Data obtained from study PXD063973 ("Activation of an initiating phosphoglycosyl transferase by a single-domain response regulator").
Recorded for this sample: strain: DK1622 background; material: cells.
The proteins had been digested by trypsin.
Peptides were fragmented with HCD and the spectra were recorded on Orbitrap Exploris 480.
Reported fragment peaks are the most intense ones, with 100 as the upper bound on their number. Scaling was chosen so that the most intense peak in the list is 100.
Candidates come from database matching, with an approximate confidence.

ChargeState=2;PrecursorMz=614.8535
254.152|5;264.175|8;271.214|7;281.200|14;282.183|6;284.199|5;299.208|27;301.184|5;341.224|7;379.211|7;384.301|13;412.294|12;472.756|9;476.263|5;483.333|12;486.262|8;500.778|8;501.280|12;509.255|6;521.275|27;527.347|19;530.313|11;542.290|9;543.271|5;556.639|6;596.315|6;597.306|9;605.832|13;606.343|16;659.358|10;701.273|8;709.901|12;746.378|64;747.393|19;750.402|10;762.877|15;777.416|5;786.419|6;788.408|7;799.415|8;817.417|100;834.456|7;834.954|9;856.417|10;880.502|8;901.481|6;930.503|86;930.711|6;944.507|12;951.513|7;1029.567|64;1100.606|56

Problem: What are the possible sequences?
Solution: KAVLASEQNLR
Est. probability: 99%

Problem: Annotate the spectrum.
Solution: [(817.42, "y7"), (930.50, "y8"), (1029.57, "y9"), (746.38, "y6"), (1100.61, "y10"), (299.21, "b3"), (606.34, "parent-NH3²⁺"), (281.20, "b3-H2O"), (384.30, "a4"), (483.33, "b5"), (412.29, "b4"), (530.31, "y4"), (659.36, "y5"), (542.29, "y10-NH3²⁺"), (799.42, "y7-H2O"), (271.21, "a3"), (282.18, "b3-NH3"), (284.20, "AVL internal")]

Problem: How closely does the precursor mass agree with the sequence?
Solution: The m/z should be 614.8540 in theory, so the error is -0.9 ppm.

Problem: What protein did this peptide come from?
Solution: Large ribosomal subunit protein bL9 (rplI, Q1D289), residues 35 to 45.

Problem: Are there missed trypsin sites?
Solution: The missed-cleavage count is 1, with no cut after K1.